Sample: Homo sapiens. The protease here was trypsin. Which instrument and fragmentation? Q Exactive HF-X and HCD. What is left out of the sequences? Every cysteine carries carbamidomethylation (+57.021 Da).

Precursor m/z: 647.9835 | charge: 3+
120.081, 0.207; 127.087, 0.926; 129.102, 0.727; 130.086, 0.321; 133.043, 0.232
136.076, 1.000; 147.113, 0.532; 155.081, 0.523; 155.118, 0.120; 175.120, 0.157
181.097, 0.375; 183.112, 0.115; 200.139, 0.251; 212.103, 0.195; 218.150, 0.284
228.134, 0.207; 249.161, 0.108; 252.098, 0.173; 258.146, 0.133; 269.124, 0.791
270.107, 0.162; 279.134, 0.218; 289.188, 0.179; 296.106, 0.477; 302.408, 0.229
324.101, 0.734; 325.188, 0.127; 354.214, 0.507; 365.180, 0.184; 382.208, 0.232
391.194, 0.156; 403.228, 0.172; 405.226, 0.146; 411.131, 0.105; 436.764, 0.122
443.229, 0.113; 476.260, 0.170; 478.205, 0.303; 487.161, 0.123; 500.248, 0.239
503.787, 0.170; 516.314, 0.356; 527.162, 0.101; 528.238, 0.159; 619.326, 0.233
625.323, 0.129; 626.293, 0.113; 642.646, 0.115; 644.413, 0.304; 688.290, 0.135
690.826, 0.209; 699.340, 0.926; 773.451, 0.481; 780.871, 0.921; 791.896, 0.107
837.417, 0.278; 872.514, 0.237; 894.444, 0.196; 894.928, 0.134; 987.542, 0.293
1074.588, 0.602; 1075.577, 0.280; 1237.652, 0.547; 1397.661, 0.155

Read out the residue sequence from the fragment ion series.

From precursor m/z 647.9835 and charge 3+, the neutral mass comes to 1940.929 Da.

y series read C-terminus first; origin at water plus a proton (19.018):
y1 147.113: +128.095 = K
y2 218.150: +71.037 = A
y3 289.188: +71.038 = A
y4 403.228: +114.040 = N
y5 516.314: +113.086 = L/I
y6 644.413: +128.099 = K
y7 773.451: +129.038 = E
y8 872.514: +99.063 = V
y9 987.542: +115.028 = D
y10 1074.588: +87.046 = S
y11 1237.652: +163.064 = Y
Delta mass, final y ion to intact peptide (MH+): 704.28 = a gap, left open

Stepping through the b ions from the N-terminus, beginning from a proton (1.007):
b2 155.081: +154.074 = a gap that may be G + P (this step gives no order)
b3 269.124: +114.043 = N
b4 382.208: +113.084 = L/I

Across the two ladders, b 382.208 to the complement of y 1237.652: 323.08 = a gap that may be C(+57.02) + Y (this step gives no order)

That gives {154.074}NL{323.08}YSDVEKLNAAK; these steps do not settle the rest. Leu and Ile weigh the same, so both are written L.

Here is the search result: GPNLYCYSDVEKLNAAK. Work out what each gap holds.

GP accounts for the 154.074 gap (calc. 154.074).
YC[+57.0215] accounts for the 323.08 gap (calc. 323.094).
Total: 1940.930 Da calculated, 1940.929 Da from the precursor.

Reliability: 99%
Labelled peaks:
136.08 immonium Y
699.34 y12^2
127.09 a2
780.87 y13^2
269.12 b3
324.10 internal YC
129.10 y1-H2O
1074.59 y10
1237.65 y11
147.11 y1
155.08 b2
354.21 a4
773.45 y7
296.11 internal YC-CO
516.31 y5
130.09 y1-NH3
644.41 y6
987.54 y9
218.15 y2
837.42 y14^2
200.14 y2-H2O
872.51 y8
619.33 y11^2
382.21 b4
133.04 immonium C(cam)
690.83 y12-NH3^2
228.13 internal NL
894.44 y15^2
212.10 internal PN
365.18 b4-NH3
289.19 y3
252.10 b3-NH3
403.23 y4
1397.66 y12
258.15 internal EK
325.19 internal PNL
487.16 internal YCY
436.76 y8^2
411.13 internal CYS